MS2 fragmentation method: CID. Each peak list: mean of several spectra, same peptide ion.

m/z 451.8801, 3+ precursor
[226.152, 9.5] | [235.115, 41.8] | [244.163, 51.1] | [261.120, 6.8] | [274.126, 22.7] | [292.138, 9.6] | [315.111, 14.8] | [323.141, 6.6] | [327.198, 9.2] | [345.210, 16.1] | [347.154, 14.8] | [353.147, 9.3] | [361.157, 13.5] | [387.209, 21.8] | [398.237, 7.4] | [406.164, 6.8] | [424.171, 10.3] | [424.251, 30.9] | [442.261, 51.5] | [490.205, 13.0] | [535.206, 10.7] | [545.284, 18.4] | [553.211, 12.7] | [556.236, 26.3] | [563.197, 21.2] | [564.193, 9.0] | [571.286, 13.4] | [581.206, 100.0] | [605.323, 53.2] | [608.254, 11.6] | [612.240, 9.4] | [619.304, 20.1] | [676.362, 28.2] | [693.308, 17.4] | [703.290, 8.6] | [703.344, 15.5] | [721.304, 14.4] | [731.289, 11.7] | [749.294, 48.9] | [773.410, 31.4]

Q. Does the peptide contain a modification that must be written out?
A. Yes, report carbamidomethylation on C4.

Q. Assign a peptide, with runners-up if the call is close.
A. HPGC(+57.02)EPAYPTPK
Match confidence: 0.99

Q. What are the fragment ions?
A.
244.163: y2 +PK
345.210: y3 +T
442.261: y4 +P
605.323: y5 +Y
676.362: y6 +A
773.410: y7 +P
387.209: y7++
235.115: b2 +HP
292.138: b3 +G
581.206: b5 +C(+57.02)E
749.294: b7 +PA
226.152: y2-H2O
327.198: y3-H2O
424.251: y4-H2O
274.126: b3-H2O
563.197: b5-H2O
731.289: b7-H2O
553.211: a5
721.304: a7
261.120: YP internal
315.111: PGC(+57.02) internal
612.240: PGC(+57.02)EPA internal
564.193: b5-H2O isotope

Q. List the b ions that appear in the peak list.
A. b2, b3, b5 and b7.